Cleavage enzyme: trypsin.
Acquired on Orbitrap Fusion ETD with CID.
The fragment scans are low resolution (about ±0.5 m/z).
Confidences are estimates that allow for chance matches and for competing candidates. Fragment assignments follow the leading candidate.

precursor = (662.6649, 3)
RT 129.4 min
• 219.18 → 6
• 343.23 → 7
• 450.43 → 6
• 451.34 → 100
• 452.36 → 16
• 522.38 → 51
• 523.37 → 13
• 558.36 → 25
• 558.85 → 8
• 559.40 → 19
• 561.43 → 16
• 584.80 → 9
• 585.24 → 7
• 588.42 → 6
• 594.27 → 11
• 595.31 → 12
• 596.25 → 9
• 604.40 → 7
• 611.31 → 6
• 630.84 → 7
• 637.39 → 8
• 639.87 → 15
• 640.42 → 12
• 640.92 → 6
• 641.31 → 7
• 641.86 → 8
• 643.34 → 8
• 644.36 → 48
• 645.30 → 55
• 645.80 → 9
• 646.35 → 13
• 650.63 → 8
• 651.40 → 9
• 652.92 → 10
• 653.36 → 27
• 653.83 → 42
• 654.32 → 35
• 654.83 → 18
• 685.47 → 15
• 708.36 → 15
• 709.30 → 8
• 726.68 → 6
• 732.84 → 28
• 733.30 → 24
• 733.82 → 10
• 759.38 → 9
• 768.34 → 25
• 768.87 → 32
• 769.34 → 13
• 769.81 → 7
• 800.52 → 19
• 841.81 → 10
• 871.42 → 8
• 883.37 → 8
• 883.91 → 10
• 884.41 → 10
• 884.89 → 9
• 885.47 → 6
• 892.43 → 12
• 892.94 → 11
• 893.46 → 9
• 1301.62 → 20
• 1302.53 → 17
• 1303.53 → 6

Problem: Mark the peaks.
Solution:
* 343.23 = y3++
* 451.34 = y1+
* 452.36 = y1+ isotope
* 522.38 = y2+
* 523.37 = y2+ isotope
* 558.36 = y7++
* 584.80 = b11-H2O++
* 594.27 = b11++
* 595.31 = b6+
* 630.84 = y8-H2O++
* 639.87 = y8++
* 651.40 = b12++
* 685.47 = y3+
* 708.36 = b7+
* 709.30 = b7+ isotope
* 732.84 = b13++
* 759.38 = b14-H2O++
* 768.34 = b14++
* 800.52 = y4+
* 871.42 = b8+
* 892.43 = y13++
* 1301.62 = b12+
* 1302.53 = b12+ isotope

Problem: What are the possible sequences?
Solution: TTGFGMIYDSLDYAK[+304.2054], 0.99